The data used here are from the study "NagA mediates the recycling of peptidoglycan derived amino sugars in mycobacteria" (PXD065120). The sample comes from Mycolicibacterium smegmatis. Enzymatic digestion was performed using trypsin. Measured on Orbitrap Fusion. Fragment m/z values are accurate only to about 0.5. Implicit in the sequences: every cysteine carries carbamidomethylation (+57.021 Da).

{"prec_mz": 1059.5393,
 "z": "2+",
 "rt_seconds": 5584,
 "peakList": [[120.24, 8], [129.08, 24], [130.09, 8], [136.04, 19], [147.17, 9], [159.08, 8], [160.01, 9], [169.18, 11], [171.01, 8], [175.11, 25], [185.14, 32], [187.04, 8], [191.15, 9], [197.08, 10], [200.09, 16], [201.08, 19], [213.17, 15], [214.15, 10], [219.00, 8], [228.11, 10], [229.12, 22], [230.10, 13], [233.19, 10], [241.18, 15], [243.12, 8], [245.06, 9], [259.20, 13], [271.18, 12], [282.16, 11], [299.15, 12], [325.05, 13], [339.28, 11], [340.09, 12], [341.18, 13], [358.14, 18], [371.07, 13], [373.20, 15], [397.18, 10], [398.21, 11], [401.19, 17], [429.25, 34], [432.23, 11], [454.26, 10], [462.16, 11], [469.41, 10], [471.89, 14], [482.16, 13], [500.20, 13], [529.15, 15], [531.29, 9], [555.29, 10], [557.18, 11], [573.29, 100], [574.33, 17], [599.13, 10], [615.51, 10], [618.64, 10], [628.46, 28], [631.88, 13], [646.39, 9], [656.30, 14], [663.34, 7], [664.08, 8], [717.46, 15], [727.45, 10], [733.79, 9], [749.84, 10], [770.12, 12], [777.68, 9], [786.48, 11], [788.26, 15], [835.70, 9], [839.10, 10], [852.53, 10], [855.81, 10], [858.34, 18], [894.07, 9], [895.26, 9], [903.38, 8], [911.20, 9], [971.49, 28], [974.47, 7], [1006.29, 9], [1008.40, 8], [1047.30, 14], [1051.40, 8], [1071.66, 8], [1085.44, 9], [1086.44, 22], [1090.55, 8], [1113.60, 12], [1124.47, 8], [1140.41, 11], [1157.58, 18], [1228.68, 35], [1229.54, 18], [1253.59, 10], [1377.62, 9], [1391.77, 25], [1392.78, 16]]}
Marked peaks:
136.04  imm Y
175.11  y1
201.08  a2
229.12  b2
245.06  y2-NH3
340.09  b3-H2O
358.14  b3
401.19  a4
429.25  b4
482.16  b5-H2O
500.20  b5
555.29  y5-H2O
573.29  y5
574.33  y5 isotope
727.45  b7
858.34  y8
971.49  y9
1086.44  y10
1157.58  y11
1228.68  y12
1229.54  y12 isotope
1391.77  y13
1392.78  y13 isotope
Leading candidate: VEEAAQVYAADLGLDPTLSR
Est. probability: 99%
Elemental formula: C92H148N24O33 | Monoisotopic mass: 2117.0641 Da | Precursor mass error: -0.0 ppm | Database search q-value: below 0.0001 | Neutral mass: 2117.064 Da | Residues whose order the peaks leave open: V1-E2, Q6-V7, G13-D15, P16-S19